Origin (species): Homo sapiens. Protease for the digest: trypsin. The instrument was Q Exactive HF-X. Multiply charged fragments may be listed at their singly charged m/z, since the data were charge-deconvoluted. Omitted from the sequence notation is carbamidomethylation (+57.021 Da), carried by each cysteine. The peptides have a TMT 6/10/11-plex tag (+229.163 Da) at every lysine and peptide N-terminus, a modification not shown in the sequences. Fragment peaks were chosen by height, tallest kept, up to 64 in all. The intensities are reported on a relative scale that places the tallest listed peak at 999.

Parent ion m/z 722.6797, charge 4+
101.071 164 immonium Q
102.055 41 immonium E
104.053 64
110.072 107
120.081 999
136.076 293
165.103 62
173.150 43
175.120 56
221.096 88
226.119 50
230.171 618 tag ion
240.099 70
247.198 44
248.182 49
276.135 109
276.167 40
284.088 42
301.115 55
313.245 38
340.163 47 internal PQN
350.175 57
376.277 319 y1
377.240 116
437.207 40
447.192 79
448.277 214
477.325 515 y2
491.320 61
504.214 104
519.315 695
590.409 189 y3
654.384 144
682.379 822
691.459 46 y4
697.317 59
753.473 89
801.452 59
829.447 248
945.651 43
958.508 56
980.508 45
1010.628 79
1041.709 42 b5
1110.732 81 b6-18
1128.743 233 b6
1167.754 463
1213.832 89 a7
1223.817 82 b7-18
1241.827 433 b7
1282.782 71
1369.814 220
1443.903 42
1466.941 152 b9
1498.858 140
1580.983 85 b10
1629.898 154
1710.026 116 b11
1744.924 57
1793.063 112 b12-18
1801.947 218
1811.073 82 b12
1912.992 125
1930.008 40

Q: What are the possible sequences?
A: LVEKLSLPQNETVADTTLTK (confidence 0.99)

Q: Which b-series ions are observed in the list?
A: b5, b6, b7, b9, b10, b11 and b12.

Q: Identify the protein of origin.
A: Echinoderm microtubule-associated protein-like 4 (EML4, Q9HC35), residues 864 to 883.

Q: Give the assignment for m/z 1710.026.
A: The m/z 1710.026 peak is b11, meaning the first 11 residues (LVEKLSLPQNE), charge 1+.

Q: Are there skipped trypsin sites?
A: 1, located after K4.